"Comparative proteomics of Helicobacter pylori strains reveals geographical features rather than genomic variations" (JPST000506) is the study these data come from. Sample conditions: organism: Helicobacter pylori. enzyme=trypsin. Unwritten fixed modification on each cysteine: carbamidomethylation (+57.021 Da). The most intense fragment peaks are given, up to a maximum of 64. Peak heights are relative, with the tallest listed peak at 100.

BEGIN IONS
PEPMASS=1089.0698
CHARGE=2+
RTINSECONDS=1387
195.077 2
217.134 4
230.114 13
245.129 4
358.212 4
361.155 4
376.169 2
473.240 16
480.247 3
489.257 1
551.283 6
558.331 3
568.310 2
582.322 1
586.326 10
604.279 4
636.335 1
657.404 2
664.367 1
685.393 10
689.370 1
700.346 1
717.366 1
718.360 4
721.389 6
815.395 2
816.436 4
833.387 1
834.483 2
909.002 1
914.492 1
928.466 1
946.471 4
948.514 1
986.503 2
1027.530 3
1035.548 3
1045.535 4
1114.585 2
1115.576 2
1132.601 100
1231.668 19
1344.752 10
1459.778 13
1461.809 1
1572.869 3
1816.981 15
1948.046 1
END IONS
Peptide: TQMPFLDLVPSNLGLAGFEK
Probability correct: 99%
Also possible: none
Calculated monoisotopic mass: 2176.1238 Da
Precursor error: +0.6 ppm
Matched intensity: 90%
Backbone bonds with an ion: 13 of 19
Measured neutral mass: 2176.125 Da
Peak identities: {"y(4)": 480.247, "y(5)": 551.283, "y(6)": 664.367, "y(7)": 721.389, "y(9)": 948.514, "y(10)": 1035.548, "y(11)": 1132.601, "y(12)": 1231.668, "y(13)": 1344.752, "y(14)": 1459.778, "y(15)": 1572.869, "y(17)": 1816.981, "y(17)(2+)": 909.002, "b(2)": 230.114, "b(3)": 361.155, "b(6)": 718.360, "b(7)": 833.387, "b(8)": 946.471, "b(9)": 1045.535, "y(11)-H2O": 1114.585, "y(11)-NH3": 1115.576, "b(6)-H2O": 700.346, "b(8)-H2O": 928.466, "b(9)-H2O": 1027.530, "internal PF-CO": 217.134, "internal PF": 245.129, "internal PFL": 358.212, "internal MPF": 376.169, "internal PFLD": 473.240, "internal MPFL": 489.257, "internal PSNLGL": 582.322, "internal PFLDL": 586.326, "internal PFLDLV": 685.393}